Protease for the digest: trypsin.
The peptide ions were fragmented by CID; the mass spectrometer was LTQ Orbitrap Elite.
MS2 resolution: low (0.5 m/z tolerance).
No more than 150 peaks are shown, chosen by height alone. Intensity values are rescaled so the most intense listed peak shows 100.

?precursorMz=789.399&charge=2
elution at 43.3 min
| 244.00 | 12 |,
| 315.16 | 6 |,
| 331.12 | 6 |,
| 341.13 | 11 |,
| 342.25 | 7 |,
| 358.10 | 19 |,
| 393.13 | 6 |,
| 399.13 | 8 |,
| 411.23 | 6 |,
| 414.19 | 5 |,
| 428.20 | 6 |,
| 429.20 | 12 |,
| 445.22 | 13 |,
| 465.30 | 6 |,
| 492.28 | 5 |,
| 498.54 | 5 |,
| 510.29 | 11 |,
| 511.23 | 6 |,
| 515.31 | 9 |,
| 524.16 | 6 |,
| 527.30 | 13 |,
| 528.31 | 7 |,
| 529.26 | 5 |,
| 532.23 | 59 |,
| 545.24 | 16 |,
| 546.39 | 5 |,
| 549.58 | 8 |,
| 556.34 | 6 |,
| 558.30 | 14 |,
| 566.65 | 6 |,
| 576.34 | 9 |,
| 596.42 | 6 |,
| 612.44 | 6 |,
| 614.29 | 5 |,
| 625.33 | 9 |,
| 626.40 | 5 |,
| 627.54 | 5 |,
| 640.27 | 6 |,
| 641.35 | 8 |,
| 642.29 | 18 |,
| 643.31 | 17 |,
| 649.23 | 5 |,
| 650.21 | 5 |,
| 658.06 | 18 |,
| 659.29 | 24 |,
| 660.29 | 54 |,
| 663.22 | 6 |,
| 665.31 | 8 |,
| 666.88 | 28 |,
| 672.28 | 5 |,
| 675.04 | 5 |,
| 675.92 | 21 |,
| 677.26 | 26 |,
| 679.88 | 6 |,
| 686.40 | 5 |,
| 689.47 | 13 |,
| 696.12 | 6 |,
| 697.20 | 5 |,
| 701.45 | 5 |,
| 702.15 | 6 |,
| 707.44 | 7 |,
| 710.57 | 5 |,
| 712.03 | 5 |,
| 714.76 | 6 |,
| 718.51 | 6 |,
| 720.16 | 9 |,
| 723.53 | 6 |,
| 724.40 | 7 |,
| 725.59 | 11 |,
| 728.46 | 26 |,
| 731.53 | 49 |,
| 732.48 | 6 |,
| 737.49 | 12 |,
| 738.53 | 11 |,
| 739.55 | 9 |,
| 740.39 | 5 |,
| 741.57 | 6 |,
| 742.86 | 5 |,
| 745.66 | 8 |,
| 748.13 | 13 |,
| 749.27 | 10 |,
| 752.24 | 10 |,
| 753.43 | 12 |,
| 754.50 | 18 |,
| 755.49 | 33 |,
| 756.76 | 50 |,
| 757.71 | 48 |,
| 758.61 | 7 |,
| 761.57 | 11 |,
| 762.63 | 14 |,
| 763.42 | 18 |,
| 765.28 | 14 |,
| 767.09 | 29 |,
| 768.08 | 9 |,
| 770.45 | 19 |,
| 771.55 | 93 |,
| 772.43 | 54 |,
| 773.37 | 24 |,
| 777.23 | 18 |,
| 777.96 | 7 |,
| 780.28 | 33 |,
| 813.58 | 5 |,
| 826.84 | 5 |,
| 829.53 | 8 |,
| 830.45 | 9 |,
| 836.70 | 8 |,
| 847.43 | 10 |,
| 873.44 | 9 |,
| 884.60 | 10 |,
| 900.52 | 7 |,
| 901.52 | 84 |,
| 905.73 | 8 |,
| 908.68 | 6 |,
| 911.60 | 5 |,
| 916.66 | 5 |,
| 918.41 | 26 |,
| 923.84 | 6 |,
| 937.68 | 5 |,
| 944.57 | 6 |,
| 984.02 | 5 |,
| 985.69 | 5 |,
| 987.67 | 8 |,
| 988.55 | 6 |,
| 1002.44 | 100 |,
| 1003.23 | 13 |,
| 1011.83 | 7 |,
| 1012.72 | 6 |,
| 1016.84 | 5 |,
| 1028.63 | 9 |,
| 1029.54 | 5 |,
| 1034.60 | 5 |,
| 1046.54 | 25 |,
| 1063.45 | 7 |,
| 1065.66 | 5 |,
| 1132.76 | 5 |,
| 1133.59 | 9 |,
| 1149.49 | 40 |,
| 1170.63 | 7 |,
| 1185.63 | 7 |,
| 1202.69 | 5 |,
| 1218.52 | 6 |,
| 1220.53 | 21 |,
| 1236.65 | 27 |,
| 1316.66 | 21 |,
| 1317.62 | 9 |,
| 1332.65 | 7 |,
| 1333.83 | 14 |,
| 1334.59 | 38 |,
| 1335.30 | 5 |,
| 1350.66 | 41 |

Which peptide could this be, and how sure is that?
NINSFTLGAQSSNPK (99%)

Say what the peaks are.
y2 244.00; y3 358.10; y4 445.22; y5 532.23; y6 660.29; y7 731.53; y9 901.52; y10 1002.44; y11 1149.49; y12 1236.65; y13 1350.66; y13++ 675.92; b4 429.20; b5 576.34; b6 677.26; b8 847.43; b9 918.41; b10 1046.54; b11 1133.59; b12 1220.53; b13 1334.59; y3-NH3 341.13; y4-NH3 428.20; y6-H2O 642.29; y12-H2O 1218.52; y13-H2O 1332.65; b4-H2O 411.23; b5-H2O 558.30; b6-H2O 659.29; b8-NH3 830.45; b13-H2O 1316.66; a6 649.23; precursor-H2O++ 780.28

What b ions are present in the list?
b4, b5, b6, b8, b9, b10, b11, b12 and b13.

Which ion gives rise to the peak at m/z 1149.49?
That peak, m/z 1149.49, is y11: the last 11 residues (FTLGAQSSNPK), charge 1+.

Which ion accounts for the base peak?
m/z 1002.44 is y10: the last 10 residues (TLGAQSSNPK), charge 1+.